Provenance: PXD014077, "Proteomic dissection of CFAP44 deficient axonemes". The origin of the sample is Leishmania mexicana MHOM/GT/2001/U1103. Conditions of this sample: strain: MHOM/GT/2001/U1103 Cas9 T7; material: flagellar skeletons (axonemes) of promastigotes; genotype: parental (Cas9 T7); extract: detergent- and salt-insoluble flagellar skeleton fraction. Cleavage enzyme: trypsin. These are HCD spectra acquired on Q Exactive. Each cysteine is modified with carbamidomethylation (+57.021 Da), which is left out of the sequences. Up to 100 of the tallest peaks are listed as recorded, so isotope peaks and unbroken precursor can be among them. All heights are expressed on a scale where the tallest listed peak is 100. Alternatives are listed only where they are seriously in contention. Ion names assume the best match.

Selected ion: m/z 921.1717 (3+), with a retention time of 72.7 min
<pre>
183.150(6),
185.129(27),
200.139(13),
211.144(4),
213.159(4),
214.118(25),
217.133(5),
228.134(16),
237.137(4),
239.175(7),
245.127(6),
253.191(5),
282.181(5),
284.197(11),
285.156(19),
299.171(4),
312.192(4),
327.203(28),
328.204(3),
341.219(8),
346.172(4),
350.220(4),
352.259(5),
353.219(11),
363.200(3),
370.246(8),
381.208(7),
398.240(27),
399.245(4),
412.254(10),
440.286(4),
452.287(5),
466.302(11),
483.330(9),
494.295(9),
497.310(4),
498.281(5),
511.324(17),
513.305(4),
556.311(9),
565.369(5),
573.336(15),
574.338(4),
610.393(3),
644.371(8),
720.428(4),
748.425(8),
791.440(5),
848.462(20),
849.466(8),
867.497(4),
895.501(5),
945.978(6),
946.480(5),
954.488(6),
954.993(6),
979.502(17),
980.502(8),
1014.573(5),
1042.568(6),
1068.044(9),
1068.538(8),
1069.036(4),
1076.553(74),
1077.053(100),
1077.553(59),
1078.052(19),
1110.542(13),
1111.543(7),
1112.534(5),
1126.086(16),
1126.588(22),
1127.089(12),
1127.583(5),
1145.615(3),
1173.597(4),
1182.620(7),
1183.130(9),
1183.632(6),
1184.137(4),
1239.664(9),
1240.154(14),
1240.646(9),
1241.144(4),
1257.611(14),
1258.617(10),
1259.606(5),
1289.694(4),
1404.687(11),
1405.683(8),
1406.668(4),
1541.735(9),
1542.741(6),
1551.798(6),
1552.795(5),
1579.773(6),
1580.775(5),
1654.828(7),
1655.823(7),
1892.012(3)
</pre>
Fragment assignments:
363.200 → y3 +TSR
573.336 → y5 +PL
644.371 → y6 +A
791.440 → y7 +F
848.462 → y8 +G
979.502 → y9 +M
1110.542 → y10 +M
1257.611 → y11 +F
1404.687 → y12 +F
1541.735 → y13 +H
1654.828 → y14 +L
954.488 → y16 2+ +PR
1076.553 → y18 2+ +PF
1126.086 → y19 2+ +V
1182.620 → y20 2+ +L
185.129 → b2 +LA
284.197 → b3 +V
398.240 → b4 +N
511.324 → b5 +L
610.393 → b6 +V
245.127 → y2-NH3
346.172 → y3-NH3
556.311 → y5-NH3
945.978 → y16-NH3 2+
1068.044 → y18-NH3 2+
494.295 → b5-NH3
370.246 → a4
483.330 → a5
183.150 → internal PL-CO
200.139 → internal NL-CO
211.144 → internal PL
213.159 → internal LV
214.118 → internal VN
228.134 → internal NL
282.181 → internal APL
285.156 → internal AVN
312.192 → internal PLT
327.203 → internal VNL
498.281 → internal PFPR
748.425 → internal PFPRLH
328.204 → internal VNL M+1
399.245 → b4 M+1
574.338 → y5 M+1
849.466 → y8 M+1
946.480 → y16-NH3 2+ M+1
954.993 → y16 2+ M+1
980.502 → y9 M+1
1068.538 → y18-NH3 2+ M+1
1069.036 → y18-NH3 2+ M+2
1077.053 → y18 2+ M+1
1077.553 → y18 2+ M+2
1078.052 → y18 2+ M+3
1111.543 → y10 M+1
1126.588 → y19 2+ M+1
1127.089 → y19 2+ M+2
1127.583 → y19 2+ M+3
1183.130 → y20 2+ M+1
1183.632 → y20 2+ M+2
1184.137 → y20 2+ M+3
1258.617 → y11 M+1
1405.683 → y12 M+1
1542.741 → y13 M+1
1655.823 → y14 M+1
Likeliest peptide: LAVNLVPFPRLHFFMMGFAPLTSR - high, 99%
Molecular formula: C132H201N33O28S2
Theoretical neutral mass: 2760.4760 Da
Error: +6.2 ppm
Share of listed intensity explained: 79%
Bonds covered: 17 of 23
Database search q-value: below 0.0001